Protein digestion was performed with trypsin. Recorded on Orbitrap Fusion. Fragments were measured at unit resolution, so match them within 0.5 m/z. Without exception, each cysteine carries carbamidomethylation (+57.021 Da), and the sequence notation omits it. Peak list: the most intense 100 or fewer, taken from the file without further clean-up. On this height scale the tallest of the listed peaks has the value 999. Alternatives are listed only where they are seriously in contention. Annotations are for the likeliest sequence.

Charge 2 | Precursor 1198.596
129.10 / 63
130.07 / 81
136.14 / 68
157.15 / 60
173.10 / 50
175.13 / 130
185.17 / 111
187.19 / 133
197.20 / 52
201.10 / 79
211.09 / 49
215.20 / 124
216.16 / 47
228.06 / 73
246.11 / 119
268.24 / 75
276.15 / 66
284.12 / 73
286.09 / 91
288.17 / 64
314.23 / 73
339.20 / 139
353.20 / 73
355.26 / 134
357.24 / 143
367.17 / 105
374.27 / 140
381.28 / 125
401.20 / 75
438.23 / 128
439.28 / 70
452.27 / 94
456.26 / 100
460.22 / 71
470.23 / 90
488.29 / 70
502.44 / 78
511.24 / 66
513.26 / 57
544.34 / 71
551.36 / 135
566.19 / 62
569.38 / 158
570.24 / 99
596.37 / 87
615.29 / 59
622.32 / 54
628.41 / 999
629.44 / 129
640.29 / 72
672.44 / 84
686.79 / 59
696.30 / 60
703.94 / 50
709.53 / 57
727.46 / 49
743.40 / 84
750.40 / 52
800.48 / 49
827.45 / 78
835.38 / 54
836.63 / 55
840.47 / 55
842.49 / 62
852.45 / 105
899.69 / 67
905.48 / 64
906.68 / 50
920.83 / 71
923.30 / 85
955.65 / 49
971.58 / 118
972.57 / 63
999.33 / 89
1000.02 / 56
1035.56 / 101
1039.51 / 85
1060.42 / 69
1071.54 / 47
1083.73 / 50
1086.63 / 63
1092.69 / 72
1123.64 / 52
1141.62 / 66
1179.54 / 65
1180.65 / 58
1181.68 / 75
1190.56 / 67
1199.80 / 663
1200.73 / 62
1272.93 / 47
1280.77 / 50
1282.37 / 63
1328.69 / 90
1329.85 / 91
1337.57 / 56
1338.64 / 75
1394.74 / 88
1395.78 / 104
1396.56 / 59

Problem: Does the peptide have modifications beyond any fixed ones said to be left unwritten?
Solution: No, nothing to report.

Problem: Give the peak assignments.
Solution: 175.13 (y1); 246.11 (y2); 374.27 (y3); 544.34 (y5); 672.44 (y6); 835.38 (y7); 1035.56 (y9); 1179.54 (y11); 1280.77 (y12); 1337.57 (y13); 1394.74 (y14); 157.15 (y1-H2O); 357.24 (y3-NH3); 355.26 (b4-H2O); 569.38 (b6-H2O); 640.29 (b7-H2O); 727.46 (b8-H2O); 456.26 (b5-H2O or y4-NH3); 136.14 (imm. Y); 1180.65 (y11 13C)

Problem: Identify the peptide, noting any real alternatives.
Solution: ASLTTLASAWGGTGSEAYQAVQAR 0.99

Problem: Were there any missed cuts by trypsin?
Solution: No missed cleavages.

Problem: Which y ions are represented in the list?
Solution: y1, y2, y3, y5, y6, y7, y9, y11, y12, y13 and y14.

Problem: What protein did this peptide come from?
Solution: ESAT-6-like protein EsxA (esxA, A0QNJ6), residues 34 to 57; number of other genes with the same peptide: 1.

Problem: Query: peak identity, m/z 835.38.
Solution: The ion y7 accounts for m/z 835.38: the last 7 residues (YQAVQAR), charge 1+.